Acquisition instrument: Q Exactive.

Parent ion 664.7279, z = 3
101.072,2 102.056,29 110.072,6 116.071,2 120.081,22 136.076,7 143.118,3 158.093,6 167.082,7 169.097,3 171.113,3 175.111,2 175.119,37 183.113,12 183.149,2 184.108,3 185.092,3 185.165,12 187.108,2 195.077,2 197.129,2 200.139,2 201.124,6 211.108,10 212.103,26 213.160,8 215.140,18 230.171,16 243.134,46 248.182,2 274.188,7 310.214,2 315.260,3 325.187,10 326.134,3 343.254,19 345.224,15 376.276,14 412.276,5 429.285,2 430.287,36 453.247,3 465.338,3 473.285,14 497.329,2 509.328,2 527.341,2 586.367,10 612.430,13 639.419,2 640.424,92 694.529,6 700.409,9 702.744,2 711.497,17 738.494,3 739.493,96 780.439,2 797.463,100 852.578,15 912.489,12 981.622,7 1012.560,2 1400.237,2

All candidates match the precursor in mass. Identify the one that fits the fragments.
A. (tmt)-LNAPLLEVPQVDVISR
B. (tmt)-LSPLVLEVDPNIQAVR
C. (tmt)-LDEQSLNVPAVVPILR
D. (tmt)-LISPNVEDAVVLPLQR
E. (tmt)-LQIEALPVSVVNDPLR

Candidate B: (tmt)-LSPLVLEVDPNIQAVR. How many b and y ions match? 4 for A, 15 for B, 3 for C, 3 for D and 2 for E.

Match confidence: secure, 99%
Peaks accounted for:
ion	m/z
y1	175.119
y2	274.188
y3	345.224
y4	473.285
y5	586.367
y6	700.409
y7	797.463
y8	912.489
b1	343.254
b2	430.287
b3	527.341
b4	640.424
b5	739.493
b6	852.578
b7	981.622
y1-NH3	158.093
y7-NH3	780.439
b2-H2O	412.276
b3-H2O	509.328
a1	315.260
a4	612.430
a5	711.497
int(AV-CO)	143.118
int(SP-H2O)	167.082
int(AV)	171.113
int(PN-CO)	184.108
int(SP)	185.092
int(LV-CO)	185.165
int(PN)	212.103
int(LV)	213.160
int(LE-CO)	215.140
int(LE)	243.134
int(PLV)	310.214
int(PNI)	325.187
int(PNIQ)	453.247
Q immonium	101.072
E immonium	102.056
tag ion	230.171